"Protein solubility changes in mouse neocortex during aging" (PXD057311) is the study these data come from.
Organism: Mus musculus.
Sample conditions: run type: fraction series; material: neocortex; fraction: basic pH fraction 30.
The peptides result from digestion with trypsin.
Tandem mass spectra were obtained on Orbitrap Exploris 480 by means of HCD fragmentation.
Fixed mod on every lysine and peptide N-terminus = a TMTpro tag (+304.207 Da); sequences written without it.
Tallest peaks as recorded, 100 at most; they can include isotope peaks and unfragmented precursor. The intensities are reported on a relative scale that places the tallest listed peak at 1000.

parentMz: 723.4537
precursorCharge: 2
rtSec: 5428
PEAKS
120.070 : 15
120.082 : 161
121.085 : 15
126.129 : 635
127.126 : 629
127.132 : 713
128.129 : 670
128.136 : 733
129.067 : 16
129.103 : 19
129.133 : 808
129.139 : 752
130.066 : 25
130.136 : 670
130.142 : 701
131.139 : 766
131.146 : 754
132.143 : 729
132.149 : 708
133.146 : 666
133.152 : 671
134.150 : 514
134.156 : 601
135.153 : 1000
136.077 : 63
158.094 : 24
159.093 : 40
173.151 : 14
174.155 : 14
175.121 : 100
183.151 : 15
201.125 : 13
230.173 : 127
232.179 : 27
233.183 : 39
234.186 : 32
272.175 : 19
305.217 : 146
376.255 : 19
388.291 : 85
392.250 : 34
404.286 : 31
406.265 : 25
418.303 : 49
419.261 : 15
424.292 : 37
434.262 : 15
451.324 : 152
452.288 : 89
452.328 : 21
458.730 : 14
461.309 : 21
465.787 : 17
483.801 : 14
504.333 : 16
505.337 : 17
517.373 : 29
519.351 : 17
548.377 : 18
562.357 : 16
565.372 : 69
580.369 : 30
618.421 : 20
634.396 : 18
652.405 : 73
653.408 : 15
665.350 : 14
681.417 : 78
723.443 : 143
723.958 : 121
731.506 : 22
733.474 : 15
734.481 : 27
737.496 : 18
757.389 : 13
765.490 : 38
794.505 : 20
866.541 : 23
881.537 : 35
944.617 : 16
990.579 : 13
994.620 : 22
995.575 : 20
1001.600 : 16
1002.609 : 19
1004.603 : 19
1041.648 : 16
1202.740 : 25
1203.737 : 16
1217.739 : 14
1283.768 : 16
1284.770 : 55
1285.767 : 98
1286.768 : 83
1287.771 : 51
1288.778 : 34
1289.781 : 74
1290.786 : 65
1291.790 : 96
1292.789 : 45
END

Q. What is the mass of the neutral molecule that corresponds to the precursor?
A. Subtract 1.00728 from the m/z and multiply the result by 2: 1444.893 Da.

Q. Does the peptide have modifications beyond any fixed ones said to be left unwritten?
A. No modifications to list.

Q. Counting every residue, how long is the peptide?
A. A total of 7 residues.

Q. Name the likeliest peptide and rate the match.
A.
1. FLSITEK	0.99

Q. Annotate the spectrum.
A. 451.324 (y1) | 580.369 (y2) | 681.417 (y3) | 794.505 (y4) | 881.537 (y5) | 994.620 (y6) | 452.288 (b1) | 565.372 (b2) | 652.405 (b3) | 765.490 (b4) | 866.541 (b5) | 995.575 (b6) | 562.357 (y2-H2O) | 634.396 (b3-H2O) | 424.292 (a1) | 737.496 (a4) | 120.082 (F immonium) | 305.217 (tag ion) | 126.129 (reporter ion) | 127.126 (reporter ion) | 127.132 (reporter ion) | 128.129 (reporter ion) | 128.136 (reporter ion) | 129.133 (reporter ion) | 129.139 (reporter ion) | 130.136 (reporter ion) | 130.142 (reporter ion) | 131.139 (reporter ion) | 131.146 (reporter ion) | 132.143 (reporter ion) | 132.149 (reporter ion) | 133.146 (reporter ion) | 133.152 (reporter ion) | 134.150 (reporter ion) | 134.156 (reporter ion) | 135.153 (reporter ion) | 121.085 (F immonium iso1) | 452.328 (y1 iso1) | 653.408 (b3 iso1)

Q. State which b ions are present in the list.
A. b1, b2, b3, b4, b5 and b6.